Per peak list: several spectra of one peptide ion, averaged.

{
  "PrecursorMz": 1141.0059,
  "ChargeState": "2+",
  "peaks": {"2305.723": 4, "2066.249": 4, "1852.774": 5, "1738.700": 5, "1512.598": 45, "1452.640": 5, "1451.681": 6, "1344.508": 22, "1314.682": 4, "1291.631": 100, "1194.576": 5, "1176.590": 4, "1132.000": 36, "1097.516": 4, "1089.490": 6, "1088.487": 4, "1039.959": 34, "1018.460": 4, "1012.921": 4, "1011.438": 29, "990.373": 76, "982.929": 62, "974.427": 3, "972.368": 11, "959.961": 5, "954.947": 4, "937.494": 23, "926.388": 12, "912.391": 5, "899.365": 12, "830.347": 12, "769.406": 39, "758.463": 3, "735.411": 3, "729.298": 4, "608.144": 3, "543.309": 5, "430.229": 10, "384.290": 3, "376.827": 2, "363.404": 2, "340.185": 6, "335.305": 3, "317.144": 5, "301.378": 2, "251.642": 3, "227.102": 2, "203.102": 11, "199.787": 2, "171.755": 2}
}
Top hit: SC[+57.0215]DKTHTC[+57.0215]PPC[+57.0215]PAPELLGGPS (near certain, 99%)
Elemental formula: C94H149N27O33S3; Monoisotopic mass: 2279.9973 Da; Order not fixed by the main ion series: S1-D3, K4-H6, P12-A13, P14-E15
Annotation:
y2: 203.102
int(PE): 227.102
y4: 317.144
int(PEL): 340.185
y5: 430.229
y6: 543.309
b6: 729.298
y8: 769.406
b7: 830.347
b16^2+: 926.388
y10: 937.494
y18^2+: 959.961
b8-18: 972.368
b17-17^2+: 974.427
b17^2+: 982.929
b8: 990.373
b18^2+: 1011.438
b19^2+: 1039.959
b20^2+: 1088.487
y11: 1097.516
precursor-18^2+: 1132.000
y12-18: 1176.590
y12: 1194.576
y13: 1291.631
b11: 1344.508
y14: 1451.681
b13: 1512.598
b15: 1738.700

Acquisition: Ion dissociation was performed by HCD.